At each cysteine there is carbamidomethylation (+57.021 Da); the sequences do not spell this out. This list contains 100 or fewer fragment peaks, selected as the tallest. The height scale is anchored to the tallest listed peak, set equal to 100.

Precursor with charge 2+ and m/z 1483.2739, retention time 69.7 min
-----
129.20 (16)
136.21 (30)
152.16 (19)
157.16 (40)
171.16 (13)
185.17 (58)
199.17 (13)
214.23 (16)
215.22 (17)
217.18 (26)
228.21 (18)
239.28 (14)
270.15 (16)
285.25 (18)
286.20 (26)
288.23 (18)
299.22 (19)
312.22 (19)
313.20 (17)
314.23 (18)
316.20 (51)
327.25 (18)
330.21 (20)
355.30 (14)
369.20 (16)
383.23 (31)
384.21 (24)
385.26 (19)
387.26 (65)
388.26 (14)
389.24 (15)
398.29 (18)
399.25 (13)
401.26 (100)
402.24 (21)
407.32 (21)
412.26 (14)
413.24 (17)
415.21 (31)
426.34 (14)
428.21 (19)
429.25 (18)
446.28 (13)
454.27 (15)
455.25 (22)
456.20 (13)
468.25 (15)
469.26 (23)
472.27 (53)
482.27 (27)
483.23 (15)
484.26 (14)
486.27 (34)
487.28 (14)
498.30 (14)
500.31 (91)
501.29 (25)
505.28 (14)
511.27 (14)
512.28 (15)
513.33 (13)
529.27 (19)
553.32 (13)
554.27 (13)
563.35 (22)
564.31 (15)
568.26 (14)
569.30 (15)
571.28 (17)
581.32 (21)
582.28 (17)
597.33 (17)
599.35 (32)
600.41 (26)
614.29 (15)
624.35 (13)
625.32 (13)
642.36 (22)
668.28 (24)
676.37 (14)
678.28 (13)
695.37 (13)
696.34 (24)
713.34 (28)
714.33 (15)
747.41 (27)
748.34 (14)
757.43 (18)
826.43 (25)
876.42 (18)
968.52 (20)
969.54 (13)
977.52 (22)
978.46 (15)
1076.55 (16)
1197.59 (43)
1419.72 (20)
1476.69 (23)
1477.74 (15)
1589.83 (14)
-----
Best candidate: AITDVVNIGIGGSDLGPYM(ox)VTEALRPYK
Confidence: confident, 99%
Modified residues: oxidation on M19; Molecular formula: C132H213N33O42S; Precursor mass error: +2.2 ppm; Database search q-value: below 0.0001; Organism: Escherichia coli; Stretches of unproven order: A1-I2, G9-S13, D14-M19, P26-K28
Assignments: b(4) = 401.26, b(5) = 500.31, b(2) = 185.17, a(5) = 472.27, b(13) = 1197.59, a(2) = 157.16, b(6) = 599.35, b(4)-H2O = 383.23, imm. Y = 136.21, b(7) = 713.34, b(5)-H2O = 482.27, y(6) = 747.41, b(3) = 286.20, b(5) 13C = 501.29, b(8) = 826.43, b(7)-NH3 = 696.34, y(4) = 563.35, y(8) = 977.52, b(6)-H2O = 581.32, y(3) = 407.32, b(4) 13C = 402.24, a(10) = 968.52, y(7) = 876.42, a(6) = 571.28, y(9) = 1076.55, y(1)-H2O = 129.20, y(8) 13C = 978.46, y(3)-H2O = 389.24, b(7) 13C = 714.33, y(5) = 676.37, y(6) 13C = 748.34, b(7)-H2O = 695.37

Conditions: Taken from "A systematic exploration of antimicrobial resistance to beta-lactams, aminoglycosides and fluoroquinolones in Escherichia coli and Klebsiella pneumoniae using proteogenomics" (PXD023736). The sample originates from Escherichia coli. Experimental condition: material: cell pellet; medium: Mueller-Hinton II broth; time: overnight culture. The sample was digested using trypsin. Note that the data were acquired on Orbitrap Fusion Lumos with HCD fragmentation. Fragment tolerance: 0.5 m/z.